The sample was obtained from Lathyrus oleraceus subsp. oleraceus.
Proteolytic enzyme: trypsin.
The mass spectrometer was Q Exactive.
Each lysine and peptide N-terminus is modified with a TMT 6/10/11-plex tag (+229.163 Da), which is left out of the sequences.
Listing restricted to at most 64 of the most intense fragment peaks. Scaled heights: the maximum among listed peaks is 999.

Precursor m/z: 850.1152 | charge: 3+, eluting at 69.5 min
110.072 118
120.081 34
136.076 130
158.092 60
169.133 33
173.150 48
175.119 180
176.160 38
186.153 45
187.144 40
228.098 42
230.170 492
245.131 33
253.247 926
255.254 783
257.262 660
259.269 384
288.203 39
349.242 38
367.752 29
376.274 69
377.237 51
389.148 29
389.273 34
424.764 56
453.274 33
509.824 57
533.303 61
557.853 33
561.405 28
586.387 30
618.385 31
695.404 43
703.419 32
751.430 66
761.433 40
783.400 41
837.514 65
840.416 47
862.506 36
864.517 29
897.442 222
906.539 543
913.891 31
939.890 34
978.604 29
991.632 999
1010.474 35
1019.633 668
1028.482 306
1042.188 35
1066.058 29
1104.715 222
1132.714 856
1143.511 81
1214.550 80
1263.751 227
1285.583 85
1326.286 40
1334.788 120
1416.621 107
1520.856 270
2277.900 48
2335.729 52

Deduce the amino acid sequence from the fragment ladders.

A neutral mass of 2547.324 Da follows from the precursor at m/z 850.1152 with charge 3+.

With water plus a proton (19.018) as the starting point, the y ladder from the C-terminus reads:
y1 175.119: +156.101 = R
y2 288.203: +113.084 = L/I
y ion 533.303: +245.100 = tentatively M + N, order unknown
y ion 783.400: +250.097 = tentatively C + F, or S + Y, order unknown
y ion 840.416: +57.016 = G
y ion 897.442: +57.026 = G
y ion 1028.482: +131.040 = M
y ion 1143.511: +115.029 = D
y ion 1214.550: +71.039 = A
y ion 1285.583: +71.033 = A
y ion 1416.621: +131.038 = M
Difference between MH+ and the last y ion: 1131.71 = a gap of unknown composition

b ions read from the N-terminal end; the starting point is a proton (1.007):
b1 377.237: +376.230 = F with the terminal +229.16
b ion 906.539: +529.302 = a gap of unknown composition
b ion 1019.633: +113.094 = L/I
b ion 1132.714: +113.081 = L/I
b ion 1263.751: +131.037 = M
b ion 1334.788: +71.037 = A
b ion 1520.856: +186.068 = tentatively W, or A + D, or E + G, order unknown

Sequence with mass gaps: F(529.302 Da)LLMAADMGG(250.097 Da)(245.100 Da)LR. L stands for leucine or isoleucine, which have the same mass.

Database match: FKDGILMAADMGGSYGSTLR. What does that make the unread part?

The gap of 529.302 is K[TMT6plex]DG, calculated 529.306.
The gap of 250.097 is SY, calculated 250.095.
The gap of 245.100 is GST, calculated 245.101.
Calculated mass 2547.323 Da; observed 2547.324 Da.

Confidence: 99%
Peak labels:
175.119	y1
288.203	y2
533.303	y5
783.400	y7
840.416	y8
897.442	y9
1028.482	y10
1143.511	y11
1214.550	y12
1285.583	y13
1416.621	y14
377.237	b1
367.752	b2++
906.539	b4
1019.633	b5
1132.714	b6
1263.751	b7
1334.788	b8
703.419	b9++
1520.856	b10
158.092	y1-NH3
1010.474	y10-H2O
557.853	b6-H2O++
349.242	a1
991.632	a5
1104.715	a6
245.131	int(LM)
389.148	int(MAAD)
120.081	imm F
136.076	imm Y
230.170	whole tag